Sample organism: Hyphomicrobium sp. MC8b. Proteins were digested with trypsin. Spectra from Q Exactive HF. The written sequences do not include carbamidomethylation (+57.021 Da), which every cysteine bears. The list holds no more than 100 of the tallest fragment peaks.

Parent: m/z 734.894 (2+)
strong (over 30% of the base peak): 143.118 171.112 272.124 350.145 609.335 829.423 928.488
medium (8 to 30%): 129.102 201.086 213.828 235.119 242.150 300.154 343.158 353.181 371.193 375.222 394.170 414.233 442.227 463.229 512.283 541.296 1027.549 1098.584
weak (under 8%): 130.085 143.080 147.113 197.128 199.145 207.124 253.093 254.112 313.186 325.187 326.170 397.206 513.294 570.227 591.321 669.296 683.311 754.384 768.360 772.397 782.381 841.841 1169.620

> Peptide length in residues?
A total of 14 residues.

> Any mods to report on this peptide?
No modification to report.

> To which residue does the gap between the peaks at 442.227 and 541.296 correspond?
Observed 99.069, residue mass 99.068, matched to valine (V).

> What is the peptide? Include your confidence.
VAEAAVVGYPHDLK
Probability: 99%

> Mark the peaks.
y1	147.113
y3	375.222
y4	512.283
y5	609.335
y6	772.397
y7	829.423
y8	928.488
y9	1027.549
y10	1098.584
y11	1169.620
b2	171.112
b3	300.154
b4	371.193
b5	442.227
b6	541.296
y1-H2O	129.102
y1-NH3	130.085
y5-H2O	591.321
y6-H2O	754.384
b4-H2O	353.181
a2	143.118
a5	414.233
int AA	143.080
int VV	199.145
int AE	201.086
int PH-CO	207.124
int PH	235.119
int AAV	242.150
int HD	253.093
int AEA-H2O	254.112
int AEA	272.124
int AEAA	343.158
int PHD	350.145
int PHDL	463.229

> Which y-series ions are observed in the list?
y1, y3, y4, y5, y6, y7, y8, y9, y10 and y11.

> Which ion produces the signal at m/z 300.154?
You are looking at b3 at m/z 300.154, which corresponds to the first 3 residues (VAE), charge 1+.